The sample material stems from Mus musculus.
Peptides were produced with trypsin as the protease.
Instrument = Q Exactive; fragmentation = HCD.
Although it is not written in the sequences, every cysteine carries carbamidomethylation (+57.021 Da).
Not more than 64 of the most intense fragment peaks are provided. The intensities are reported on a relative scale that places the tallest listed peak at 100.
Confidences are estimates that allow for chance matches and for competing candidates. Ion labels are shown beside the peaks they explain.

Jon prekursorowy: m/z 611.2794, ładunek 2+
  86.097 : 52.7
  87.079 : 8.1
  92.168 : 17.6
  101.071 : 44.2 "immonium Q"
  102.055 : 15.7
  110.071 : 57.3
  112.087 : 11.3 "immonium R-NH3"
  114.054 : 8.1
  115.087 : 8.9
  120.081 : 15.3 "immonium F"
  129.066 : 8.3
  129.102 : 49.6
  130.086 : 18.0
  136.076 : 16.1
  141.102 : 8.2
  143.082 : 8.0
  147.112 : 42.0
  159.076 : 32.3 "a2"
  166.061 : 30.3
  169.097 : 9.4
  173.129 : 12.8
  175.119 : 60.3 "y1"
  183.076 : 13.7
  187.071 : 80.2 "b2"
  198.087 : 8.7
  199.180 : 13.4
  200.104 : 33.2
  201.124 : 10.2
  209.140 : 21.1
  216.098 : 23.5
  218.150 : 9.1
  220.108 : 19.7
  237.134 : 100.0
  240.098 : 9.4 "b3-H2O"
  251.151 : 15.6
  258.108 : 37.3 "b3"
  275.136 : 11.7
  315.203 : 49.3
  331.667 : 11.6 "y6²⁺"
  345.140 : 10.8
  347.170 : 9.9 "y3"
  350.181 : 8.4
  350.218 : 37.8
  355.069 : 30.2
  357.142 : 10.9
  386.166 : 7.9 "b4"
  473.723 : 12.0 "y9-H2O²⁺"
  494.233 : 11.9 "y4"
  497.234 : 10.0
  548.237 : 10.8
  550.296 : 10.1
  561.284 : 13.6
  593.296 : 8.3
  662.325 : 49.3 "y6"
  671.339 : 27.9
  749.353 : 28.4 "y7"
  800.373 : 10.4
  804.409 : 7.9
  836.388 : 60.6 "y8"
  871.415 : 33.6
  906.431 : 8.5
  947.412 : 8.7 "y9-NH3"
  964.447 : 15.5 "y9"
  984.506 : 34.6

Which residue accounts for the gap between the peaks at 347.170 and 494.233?
Peak-to-peak difference 147.063; matches phenylalanine (F), residue mass 147.068.

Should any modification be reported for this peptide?
No, there is none to report.

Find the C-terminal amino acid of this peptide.
That is arginine (R).

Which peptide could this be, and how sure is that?
1) DAAQSSPAFGDR	0.99
Probable second peptide in the scan: VHLAEPSGDPAK, 2+, precursor 610.82. Ions: y1 147.112, y2 218.150, b2 237.134, y3 315.203, b3 350.218, b5 550.296, y7 671.339, y8 800.373, y9 871.415, b9 906.431